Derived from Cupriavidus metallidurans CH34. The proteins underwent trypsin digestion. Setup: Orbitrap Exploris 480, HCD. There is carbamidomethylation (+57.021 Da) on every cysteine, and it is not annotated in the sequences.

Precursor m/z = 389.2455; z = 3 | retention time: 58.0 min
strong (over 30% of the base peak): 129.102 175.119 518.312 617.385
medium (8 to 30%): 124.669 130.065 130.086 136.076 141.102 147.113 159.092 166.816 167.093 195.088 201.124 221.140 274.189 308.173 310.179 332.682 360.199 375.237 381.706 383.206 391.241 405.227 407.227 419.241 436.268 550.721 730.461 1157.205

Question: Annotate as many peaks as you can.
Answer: {"b3-H2O^2": 141.102, "internal-GH-CO": 167.093, "y1": 175.119, "internal-GH": 195.088, "y2": 274.189, "internal-LGH": 308.173, "y3": 405.227, "b4-NH3": 419.241, "b4": 436.268, "y4": 518.312, "y5": 617.385, "y6": 730.461}

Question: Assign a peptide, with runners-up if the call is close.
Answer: {"KLGHLVLMVR": "confident, 99%"}

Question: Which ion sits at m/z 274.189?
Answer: m/z 274.189 = y2; the last 2 residues (VR), charge 1+.

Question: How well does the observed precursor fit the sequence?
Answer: Expected m/z 389.2461; deviation -1.6 ppm.